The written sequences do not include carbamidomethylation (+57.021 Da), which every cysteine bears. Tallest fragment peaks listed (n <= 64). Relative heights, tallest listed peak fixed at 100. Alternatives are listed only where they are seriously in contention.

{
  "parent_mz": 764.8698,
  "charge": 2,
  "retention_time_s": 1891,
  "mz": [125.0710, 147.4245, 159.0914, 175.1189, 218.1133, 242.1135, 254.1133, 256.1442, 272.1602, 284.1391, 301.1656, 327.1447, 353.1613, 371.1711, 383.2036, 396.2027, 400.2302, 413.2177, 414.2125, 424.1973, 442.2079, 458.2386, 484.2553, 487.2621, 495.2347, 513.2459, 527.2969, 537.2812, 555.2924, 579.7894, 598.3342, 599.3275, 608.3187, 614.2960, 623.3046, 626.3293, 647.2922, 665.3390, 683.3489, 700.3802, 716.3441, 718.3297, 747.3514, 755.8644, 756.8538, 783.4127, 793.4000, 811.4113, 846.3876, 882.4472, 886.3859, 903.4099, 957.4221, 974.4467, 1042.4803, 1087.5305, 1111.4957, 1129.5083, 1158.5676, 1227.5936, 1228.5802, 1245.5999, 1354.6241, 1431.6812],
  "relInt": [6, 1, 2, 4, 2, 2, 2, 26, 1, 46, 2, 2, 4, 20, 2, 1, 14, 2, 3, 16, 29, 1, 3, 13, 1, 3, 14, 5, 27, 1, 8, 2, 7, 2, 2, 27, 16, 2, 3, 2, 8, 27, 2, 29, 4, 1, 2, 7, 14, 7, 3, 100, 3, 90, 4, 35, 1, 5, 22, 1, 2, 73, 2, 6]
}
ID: PWSALAGQACSPQR (confidence 99%)
Mods: only the fixed ones | Error: -0.1 ppm | Share of listed intensity explained: 95% | Observed mass: 1527.725 Da
Matched peaks: immonium W 159.0914; y1 175.1189; a2 256.1442; internal SAL 272.1602; b2 284.1391; b3-18 353.1613; b3 371.1711; y3-17 383.2036; y3 400.2302; a4 414.2125; b4-18 424.1973; b4 442.2079; internal WSAL 458.2386; y4 487.2621; a5 527.2969; b5-18 537.2812; b5 555.2924; y11^2 579.7894; a6 598.3342; b6-18 608.3187; y12-18^2 614.2960; y12^2 623.3046; b6 626.3293; y5 647.2922; b7-18 665.3390; b7 683.3489; y13^2 716.3441; y6 718.3297; precursor-18^2 755.8644; a8 783.4127; b8-18 793.4000; b8 811.4113; y7 846.3876; b9 882.4472; y8-17 886.3859; y8 903.4099; y9-17 957.4221; y9 974.4467; b10 1042.4803; y10 1087.5305; b11-18 1111.4957; b11 1129.5083; y11 1158.5676; y12-18 1227.5936; y12-17 1228.5802; y12 1245.5999; b13 1354.6241; y13 1431.6812

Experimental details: The sample: run type: standard. Fragmentation method: HCD. The sample consists of synthetic peptides.